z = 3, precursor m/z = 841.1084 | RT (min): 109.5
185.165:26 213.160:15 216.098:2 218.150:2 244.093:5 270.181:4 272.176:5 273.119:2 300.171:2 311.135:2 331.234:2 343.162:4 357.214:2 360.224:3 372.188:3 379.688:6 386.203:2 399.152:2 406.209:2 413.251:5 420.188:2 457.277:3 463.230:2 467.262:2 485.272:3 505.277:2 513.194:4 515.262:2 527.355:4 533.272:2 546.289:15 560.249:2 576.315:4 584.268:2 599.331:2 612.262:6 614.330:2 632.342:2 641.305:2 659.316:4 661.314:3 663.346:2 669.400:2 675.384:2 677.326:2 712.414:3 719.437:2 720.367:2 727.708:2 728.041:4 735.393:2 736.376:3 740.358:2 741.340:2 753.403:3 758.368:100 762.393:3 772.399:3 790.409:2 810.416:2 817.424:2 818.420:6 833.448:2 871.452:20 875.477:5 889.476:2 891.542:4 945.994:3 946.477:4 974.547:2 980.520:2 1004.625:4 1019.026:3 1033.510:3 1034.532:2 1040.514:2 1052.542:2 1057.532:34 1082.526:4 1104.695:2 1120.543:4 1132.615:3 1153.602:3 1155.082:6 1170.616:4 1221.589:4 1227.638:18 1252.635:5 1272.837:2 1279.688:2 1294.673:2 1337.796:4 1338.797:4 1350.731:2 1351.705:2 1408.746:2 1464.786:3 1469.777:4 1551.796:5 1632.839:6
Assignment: VLGSGAFGTVYKGIWIPDGENVKI picked at isotope +1 (prob. 0.65) / VLGSGAFGTVYKGIWIPDGEN[+0.9840]VKI (prob. 0.25)
Deamidation and a 13C precursor both add about 1 Da.
Protein match: Receptor tyrosine-protein kinase erbB-2 (ERBB2, P04626) | Residues: 725-748
Fragment matches for the first candidate:
185.165 a2
213.160 b2
270.181 b3
357.214 b4
457.277 a6
467.262 b6-H2O
485.272 b6
614.330 b7-H2O
632.342 b7
772.399 b9-H2O
790.409 b9
871.452 y8
889.476 b10
1034.532 b11-H2O
1052.542 b11
1170.616 y10
1350.731 b14

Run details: The analysed material came from Homo sapiens. The fragments were produced by HCD.